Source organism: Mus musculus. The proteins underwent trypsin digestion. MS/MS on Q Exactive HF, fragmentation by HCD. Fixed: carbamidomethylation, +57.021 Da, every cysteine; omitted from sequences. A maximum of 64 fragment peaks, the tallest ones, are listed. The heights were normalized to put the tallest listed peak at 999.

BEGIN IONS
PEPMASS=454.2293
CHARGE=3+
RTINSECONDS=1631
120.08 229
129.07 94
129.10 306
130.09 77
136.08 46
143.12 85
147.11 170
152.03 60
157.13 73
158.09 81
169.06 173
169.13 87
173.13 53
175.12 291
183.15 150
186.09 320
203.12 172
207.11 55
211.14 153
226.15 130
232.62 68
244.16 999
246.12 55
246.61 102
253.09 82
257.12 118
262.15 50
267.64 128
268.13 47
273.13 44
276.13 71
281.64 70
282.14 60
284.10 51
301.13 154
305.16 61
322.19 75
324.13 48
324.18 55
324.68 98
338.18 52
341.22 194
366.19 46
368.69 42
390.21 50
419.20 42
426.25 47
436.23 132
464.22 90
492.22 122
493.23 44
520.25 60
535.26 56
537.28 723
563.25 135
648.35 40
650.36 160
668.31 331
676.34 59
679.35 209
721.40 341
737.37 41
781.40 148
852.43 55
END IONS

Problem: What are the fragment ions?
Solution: 120.08 (b2-H2O^2+), 158.09 (y1-NH3), 175.12 (y1), 246.12 (b4-H2O^2+), 246.61 (b4-NH3^2+), 281.64 (b5-H2O^2+), 305.16 (y2-NH3), 322.19 (y2), 324.13 (int(DHA)), 338.18 (b6-H2O^2+), 419.20 (y3-NH3), 436.23 (y3), 492.22 (b4-NH3), 520.25 (b9^2+), 537.28 (y4), 563.25 (b5-NH3), 668.31 (y5), 676.34 (b6-NH3), 781.40 (y6), 852.43 (y7)

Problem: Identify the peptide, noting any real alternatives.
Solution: QKDHALMTNFR
Probability: 99%

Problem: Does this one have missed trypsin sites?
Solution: Cleavage did not occur after K2; the total is 1.

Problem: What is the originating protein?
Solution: Synaptonemal complex central element protein 2 (Syce2, Q505B8), residues 78 to 88.

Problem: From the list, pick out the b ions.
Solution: b9.